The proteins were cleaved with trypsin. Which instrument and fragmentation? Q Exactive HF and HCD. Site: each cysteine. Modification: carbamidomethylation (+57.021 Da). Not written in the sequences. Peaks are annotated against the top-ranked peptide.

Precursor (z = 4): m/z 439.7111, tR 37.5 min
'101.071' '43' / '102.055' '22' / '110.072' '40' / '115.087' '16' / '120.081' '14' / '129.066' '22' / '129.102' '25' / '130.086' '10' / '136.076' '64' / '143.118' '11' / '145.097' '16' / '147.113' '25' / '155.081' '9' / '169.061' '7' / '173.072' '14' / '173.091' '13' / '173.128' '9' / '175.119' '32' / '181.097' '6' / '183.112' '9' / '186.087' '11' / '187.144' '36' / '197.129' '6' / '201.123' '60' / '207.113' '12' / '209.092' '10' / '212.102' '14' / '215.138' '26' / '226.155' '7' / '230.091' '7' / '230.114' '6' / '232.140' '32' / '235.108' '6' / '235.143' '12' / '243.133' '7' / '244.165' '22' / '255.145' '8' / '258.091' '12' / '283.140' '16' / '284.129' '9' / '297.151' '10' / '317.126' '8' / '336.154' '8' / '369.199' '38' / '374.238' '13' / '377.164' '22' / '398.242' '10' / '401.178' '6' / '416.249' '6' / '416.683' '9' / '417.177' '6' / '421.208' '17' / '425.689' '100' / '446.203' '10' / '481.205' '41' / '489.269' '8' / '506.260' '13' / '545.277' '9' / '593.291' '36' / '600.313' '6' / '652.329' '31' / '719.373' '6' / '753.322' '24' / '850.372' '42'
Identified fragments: 175.12 [y1+], 232.14 [y2+], 369.20 [y3+], 506.26 [y4+], 593.29 [y5+], 297.15 [y5++], 753.32 [y6+], 377.16 [y6++], 850.37 [y7+], 425.69 [y7++], 284.13 [y7+++], 129.07 [b2+], 230.11 [b3+], 416.68 [y7-H2O++], 417.18 [y7-NH3++], 481.21 [y8-H2O++], 212.10 [b3-H2O+], 283.14 [b4-H2O+], 446.20 [b5-H2O+], 545.28 [b6-H2O+], 101.07 [a2+], 145.10 [internal AT-CO], 155.08 [internal AT-H2O], 173.09 [internal AT], 173.13 [internal VT-CO], 183.11 [internal VT-H2O], 187.14 [internal TL-CO], 197.13 [internal TL-H2O], 201.12 [internal VT], 207.11 [internal AY-CO], 215.14 [internal TL], 235.11 [internal AY], 243.13 [internal LE], 258.09 [internal PC], 336.15 [internal TAY], 102.06 [imm(E)], 110.07 [imm(H)], 136.08 [imm(Y)]
Proposed peptide: GATAYVTLEPCSHHGR, very high
Elemental formula: C74H114N24O24S
Theoretical neutral mass: 1754.8159 Da
Precursor mass error: -0.3 ppm
Explained intensity: 74%
Bond coverage: 9 of 15